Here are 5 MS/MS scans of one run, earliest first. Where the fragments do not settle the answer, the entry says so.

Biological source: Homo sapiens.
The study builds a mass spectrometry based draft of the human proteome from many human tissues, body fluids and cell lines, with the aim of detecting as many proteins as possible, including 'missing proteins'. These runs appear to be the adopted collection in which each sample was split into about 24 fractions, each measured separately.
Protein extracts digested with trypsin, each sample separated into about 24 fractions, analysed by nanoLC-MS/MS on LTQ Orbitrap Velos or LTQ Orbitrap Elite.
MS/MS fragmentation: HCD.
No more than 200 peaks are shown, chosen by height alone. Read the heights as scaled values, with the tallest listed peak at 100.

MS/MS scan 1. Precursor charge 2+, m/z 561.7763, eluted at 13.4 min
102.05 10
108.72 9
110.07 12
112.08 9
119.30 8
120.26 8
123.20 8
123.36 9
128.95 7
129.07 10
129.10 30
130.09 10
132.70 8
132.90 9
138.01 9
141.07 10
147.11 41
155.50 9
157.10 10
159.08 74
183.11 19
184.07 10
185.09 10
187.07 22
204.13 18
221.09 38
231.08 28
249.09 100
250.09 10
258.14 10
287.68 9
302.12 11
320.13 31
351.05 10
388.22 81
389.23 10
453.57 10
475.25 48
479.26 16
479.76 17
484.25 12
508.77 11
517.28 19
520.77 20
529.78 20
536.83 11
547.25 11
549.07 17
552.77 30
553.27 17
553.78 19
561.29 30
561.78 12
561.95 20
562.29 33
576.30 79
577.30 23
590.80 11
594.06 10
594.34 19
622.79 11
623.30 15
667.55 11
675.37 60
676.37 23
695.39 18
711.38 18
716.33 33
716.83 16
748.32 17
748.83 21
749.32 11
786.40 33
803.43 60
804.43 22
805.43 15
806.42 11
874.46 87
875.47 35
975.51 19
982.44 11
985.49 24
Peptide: M(ox)TAQVTSPSGK
Probability correct: 99%
Other candidates: none in contention
Calculated mass: 1121.5387 Da; Intensity explained: 54%; Backbone bonds with an ion: 9 of 10; Precursor neutral mass: 1121.538 Da
Annotation: {"249.09": "b2", "874.46": "y9", "388.22": "y4", "576.30": "y6", "675.37": "y7", "803.43": "y8", "475.25": "y5", "147.11": "y1", "221.09": "a2", "786.40": "y8-NH3", "320.13": "b3", "129.10": "y1-H2O", "552.77": "precursor-H2O^2", "231.08": "b2-H2O", "577.30": "y6+i", "676.37": "y7+i", "804.43": "y8+i", "975.51": "y10", "204.13": "y2", "553.27": "precursor-NH3^2", "479.76": "y10-H2O^2+i", "479.26": "y10-H2O^2", "805.43": "y8+2i", "561.78": "precursor^2", "547.25": "b5", "302.12": "b3-H2O", "185.09": "b2-CH4SO", "130.09": "y1-NH3", "250.09": "b2+i"}

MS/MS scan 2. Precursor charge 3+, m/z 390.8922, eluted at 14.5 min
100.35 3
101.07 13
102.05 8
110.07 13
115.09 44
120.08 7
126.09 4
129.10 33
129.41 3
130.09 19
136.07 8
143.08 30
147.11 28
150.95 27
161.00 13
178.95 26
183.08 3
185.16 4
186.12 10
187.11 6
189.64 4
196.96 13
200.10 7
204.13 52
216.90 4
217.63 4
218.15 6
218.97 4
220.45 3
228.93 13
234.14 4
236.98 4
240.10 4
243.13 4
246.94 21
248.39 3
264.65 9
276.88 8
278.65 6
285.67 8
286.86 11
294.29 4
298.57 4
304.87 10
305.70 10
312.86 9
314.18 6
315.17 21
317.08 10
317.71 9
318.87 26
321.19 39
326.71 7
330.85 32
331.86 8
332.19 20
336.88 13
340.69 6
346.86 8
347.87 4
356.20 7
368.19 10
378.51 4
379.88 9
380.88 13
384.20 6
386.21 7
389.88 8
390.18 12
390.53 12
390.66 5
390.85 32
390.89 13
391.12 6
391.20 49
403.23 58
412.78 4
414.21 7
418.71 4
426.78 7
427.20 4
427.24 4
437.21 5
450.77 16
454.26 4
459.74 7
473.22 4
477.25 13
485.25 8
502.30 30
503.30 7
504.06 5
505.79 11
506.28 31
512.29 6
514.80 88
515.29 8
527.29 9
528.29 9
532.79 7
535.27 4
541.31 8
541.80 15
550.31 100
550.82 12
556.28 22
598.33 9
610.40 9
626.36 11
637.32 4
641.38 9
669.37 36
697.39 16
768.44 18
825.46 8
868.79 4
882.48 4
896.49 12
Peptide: AAQRELVAQGK
Probability correct: 99%
Other candidates: none in contention
Calculated mass: 1169.6517 Da; Intensity explained: 52%; Backbone bonds with an ion: 10 of 10; Precursor neutral mass: 1169.655 Da
Annotation: {"550.31": "y10^2", "514.80": "y9^2", "403.23": "y4", "204.13": "y2", "115.09": "a2", "669.37": "b6", "129.10": "y1-H2O", "506.28": "y9-NH3^2", "143.08": "b2", "502.30": "y5", "147.11": "y1", "556.28": "b5", "315.17": "y3-NH3", "332.19": "y3", "130.09": "y1-NH3", "768.44": "b7", "450.77": "y8^2", "541.80": "y10-NH3^2", "390.89": "precursor^3", "101.07": "immonium Q", "550.82": "y10^2+i", "505.79": "y9-H2O^2", "186.12": "y2-H2O", "641.38": "a6", "527.29": "internal QREL", "528.29": "a5", "485.25": "internal AQRE", "541.31": "y10-H2O^2", "102.05": "immonium E", "515.29": "y9^2+i", "503.30": "y5+i", "200.10": "internal AQ", "356.20": "internal AQR", "414.21": "internal QRE", "314.18": "y3-H2O", "278.65": "b5^2", "187.11": "y2-NH3", "427.24": "b4"}

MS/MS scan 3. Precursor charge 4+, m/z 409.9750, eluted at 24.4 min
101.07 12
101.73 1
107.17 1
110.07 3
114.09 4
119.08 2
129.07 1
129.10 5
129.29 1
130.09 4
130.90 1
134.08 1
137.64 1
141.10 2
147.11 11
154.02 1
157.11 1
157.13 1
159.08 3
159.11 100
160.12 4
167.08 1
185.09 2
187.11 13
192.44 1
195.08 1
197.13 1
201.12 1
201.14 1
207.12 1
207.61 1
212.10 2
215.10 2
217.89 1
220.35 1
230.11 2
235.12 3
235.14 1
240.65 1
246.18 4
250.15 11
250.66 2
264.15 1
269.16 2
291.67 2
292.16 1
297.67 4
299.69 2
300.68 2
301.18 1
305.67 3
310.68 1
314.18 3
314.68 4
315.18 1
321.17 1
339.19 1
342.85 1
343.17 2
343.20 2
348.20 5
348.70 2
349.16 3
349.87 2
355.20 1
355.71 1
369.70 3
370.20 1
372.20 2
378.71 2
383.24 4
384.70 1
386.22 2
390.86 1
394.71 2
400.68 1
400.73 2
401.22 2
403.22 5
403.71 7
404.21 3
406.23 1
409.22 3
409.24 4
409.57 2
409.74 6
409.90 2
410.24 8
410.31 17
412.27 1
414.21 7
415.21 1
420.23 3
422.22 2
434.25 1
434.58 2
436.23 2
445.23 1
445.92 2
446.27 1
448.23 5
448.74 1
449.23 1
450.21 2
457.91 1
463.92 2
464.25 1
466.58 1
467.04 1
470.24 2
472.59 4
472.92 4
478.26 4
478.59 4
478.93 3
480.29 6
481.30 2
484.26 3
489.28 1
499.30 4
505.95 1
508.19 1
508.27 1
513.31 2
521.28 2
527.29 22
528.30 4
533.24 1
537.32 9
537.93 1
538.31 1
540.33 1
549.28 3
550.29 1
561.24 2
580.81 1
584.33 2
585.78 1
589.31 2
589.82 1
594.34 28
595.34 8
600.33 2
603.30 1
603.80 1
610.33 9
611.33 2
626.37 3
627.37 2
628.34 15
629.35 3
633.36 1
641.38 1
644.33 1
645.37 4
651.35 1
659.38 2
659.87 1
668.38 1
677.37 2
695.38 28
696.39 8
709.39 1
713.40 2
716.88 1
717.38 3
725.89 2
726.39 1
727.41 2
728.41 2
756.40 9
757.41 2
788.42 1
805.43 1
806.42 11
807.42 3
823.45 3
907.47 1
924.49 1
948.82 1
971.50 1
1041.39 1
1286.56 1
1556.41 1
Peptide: SVDARALTQTGGPHVK
Probability correct: 99%
Other candidates: none in contention
Calculated mass: 1635.8693 Da; Intensity explained: 53%; Backbone bonds with an ion: 11 of 15; Precursor neutral mass: 1635.871 Da
Annotation: {"159.11": "a2", "695.38": "y7", "594.34": "y6", "187.11": "b2", "101.07": "immonium Q", "806.42": "y8-NH3", "147.11": "y1", "537.32": "y5", "696.39": "y7+i", "595.34": "y6+i", "414.21": "internal DARA", "403.71": "y8-NH3^2", "480.29": "y4", "348.20": "y7^2", "129.10": "y1-H2O", "403.22": "y8-H2O^2", "246.18": "y2", "383.24": "y3", "130.09": "y1-NH3", "297.67": "y6^2", "160.12": "a2+i", "159.08": "internal TG", "807.42": "y8-NH3+i", "110.07": "immonium H", "349.16": "internal GGPH", "484.26": "y14^3", "404.21": "y8-NH3^2+i", "823.45": "y8", "235.12": "internal PH", "717.38": "y14-NH3^2", "230.11": "internal TQ", "212.10": "internal GGP", "659.38": "y13-H2O^2", "713.40": "b7", "348.70": "y7^2+i", "343.17": "internal DAR", "677.37": "y7-H2O", "481.30": "y4+i", "215.10": "internal VD", "725.89": "y14^2", "445.92": "y13^3", "269.16": "y5^2", "412.27": "internal ARAL", "339.19": "y7-H2O^2", "240.65": "y4^2", "668.38": "y13^2", "415.21": "internal DARA+i", "924.49": "y9", "726.39": "y14^2+i", "659.87": "y13-NH3^2", "805.43": "y8-H2O", "207.12": "internal PH-CO", "716.88": "y14-H2O^2", "907.47": "y9-NH3"}

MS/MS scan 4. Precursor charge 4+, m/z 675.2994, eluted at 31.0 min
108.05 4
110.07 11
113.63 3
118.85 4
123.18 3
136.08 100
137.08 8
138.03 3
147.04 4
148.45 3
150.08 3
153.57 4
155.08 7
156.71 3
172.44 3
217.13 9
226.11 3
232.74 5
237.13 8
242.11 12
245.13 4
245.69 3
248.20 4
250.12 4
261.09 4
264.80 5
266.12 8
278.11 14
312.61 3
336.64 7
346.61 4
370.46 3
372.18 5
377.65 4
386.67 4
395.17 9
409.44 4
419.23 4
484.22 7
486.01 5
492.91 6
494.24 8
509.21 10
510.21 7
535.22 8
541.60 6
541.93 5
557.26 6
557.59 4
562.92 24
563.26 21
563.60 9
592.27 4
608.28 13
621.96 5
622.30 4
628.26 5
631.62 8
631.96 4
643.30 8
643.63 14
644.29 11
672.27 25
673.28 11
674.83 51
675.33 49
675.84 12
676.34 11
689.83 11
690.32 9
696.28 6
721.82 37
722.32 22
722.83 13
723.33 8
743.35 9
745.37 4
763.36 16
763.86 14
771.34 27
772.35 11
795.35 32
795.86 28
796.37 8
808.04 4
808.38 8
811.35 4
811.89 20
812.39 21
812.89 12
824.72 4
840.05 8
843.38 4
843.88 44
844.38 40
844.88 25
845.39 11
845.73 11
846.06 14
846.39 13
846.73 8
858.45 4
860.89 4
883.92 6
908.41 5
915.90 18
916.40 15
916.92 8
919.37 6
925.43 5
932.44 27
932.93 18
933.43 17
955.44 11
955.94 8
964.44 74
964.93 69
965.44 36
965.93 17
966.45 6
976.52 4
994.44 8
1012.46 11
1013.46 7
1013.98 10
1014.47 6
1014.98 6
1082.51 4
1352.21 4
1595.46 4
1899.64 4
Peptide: YNEQHVPGSPFTARVTGDDSM(ox)RMS
Probability correct: 55%
Other candidates: YNEQHVPGSPFTARVTGDDSMRM(ox)S [35%]
Precursor neutral mass: 2697.168 Da
Annotation (first sequence): {"136.08": "immonium Y", "964.44": "y18^2", "964.93": "y18^2+i", "843.88": "y15^2", "844.38": "y15^2+i", "721.82": "y13^2", "965.44": "y18^2+2i", "795.35": "y14^2", "795.86": "y14^2+i", "932.44": "y18-CH4SO^2", "771.34": "b6", "672.27": "b5", "844.88": "y15^2+2i", "562.92": "y15^3", "722.32": "y13^2+i", "812.39": "y15-CH4SO^2+i", "563.26": "y5-CH4SO", "811.89": "y15-CH4SO^2", "915.90": "y17^2", "932.93": "y18-CH4SO^2+i", "933.43": "y18-CH4SO^2+2i", "763.36": "y14-CH4SO^2", "916.40": "y17^2+i", "278.11": "b2", "763.86": "y14-CH4SO^2+i", "722.83": "y13^2+2i", "812.89": "y15-CH4SO^2+2i", "242.11": "internal PGS", "845.39": "y15^2+3i", "110.07": "immonium H", "1012.46": "b9", "689.83": "y13-CH4SO^2", "955.44": "y18-H2O^2", "1013.98": "y19^2", "509.21": "internal NEQH", "395.17": "internal EQH", "217.13": "internal PF-CO", "690.32": "y13-CH4SO^2+i", "743.35": "a6", "535.22": "b4", "723.33": "y13^2+3i", "237.13": "internal HV", "955.94": "y18-H2O^2+i", "137.08": "immonium Y+i", "643.30": "y18^3", "994.44": "b9-H2O", "494.24": "internal EQHV", "266.12": "internal QH", "336.64": "b5^2", "1013.46": "b9+i", "155.08": "internal PG", "1014.47": "y19^2+i", "883.92": "b16-H2O^2", "1014.98": "y19^2+2i", "908.41": "b8-NH3", "925.43": "b8", "261.09": "b2-NH3", "245.13": "internal PF", "1082.51": "y20^2", "250.12": "a2", "377.65": "b6-NH3^2"}

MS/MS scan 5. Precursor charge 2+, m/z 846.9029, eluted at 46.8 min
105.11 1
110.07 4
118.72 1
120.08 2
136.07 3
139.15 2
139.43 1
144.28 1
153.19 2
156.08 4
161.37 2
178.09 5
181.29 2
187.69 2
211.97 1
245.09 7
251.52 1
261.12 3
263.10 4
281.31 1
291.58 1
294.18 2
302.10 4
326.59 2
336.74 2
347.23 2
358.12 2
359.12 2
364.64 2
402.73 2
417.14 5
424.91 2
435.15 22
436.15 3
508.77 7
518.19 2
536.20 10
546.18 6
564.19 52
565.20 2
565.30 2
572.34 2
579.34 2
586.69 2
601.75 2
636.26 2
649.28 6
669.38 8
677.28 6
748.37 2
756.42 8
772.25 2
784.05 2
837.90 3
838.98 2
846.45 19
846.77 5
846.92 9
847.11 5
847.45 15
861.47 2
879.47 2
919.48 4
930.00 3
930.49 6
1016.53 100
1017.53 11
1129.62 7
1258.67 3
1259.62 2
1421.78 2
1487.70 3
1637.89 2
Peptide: (ac)-YGGDEIPYSPFRIH
Probability correct: 99%
Other candidates: none in contention
Calculated mass: 1691.7944 Da; Intensity explained: 71%; Backbone bonds with an ion: 9 of 13; Precursor neutral mass: 1691.791 Da
Annotation: {"1016.53": "y8", "564.19": "b5", "435.15": "b4", "1017.53": "y8+i", "536.20": "a5", "669.38": "y5", "756.42": "y6", "508.77": "y8^2", "245.09": "b2-H2O", "1129.62": "y9", "649.28": "a6", "677.28": "b6", "546.18": "b5-H2O", "417.14": "b4-H2O", "178.09": "a1", "156.08": "y1", "919.48": "y7", "263.10": "b2", "110.07": "immonium H", "837.90": "precursor-H2O^2", "1258.67": "y10", "136.07": "immonium Y", "436.15": "b4+i", "261.12": "internal PY", "1487.70": "y13", "748.37": "internal PYSPFR", "565.20": "b5+i", "120.08": "immonium F", "359.12": "internal GGDE", "565.30": "y9^2"}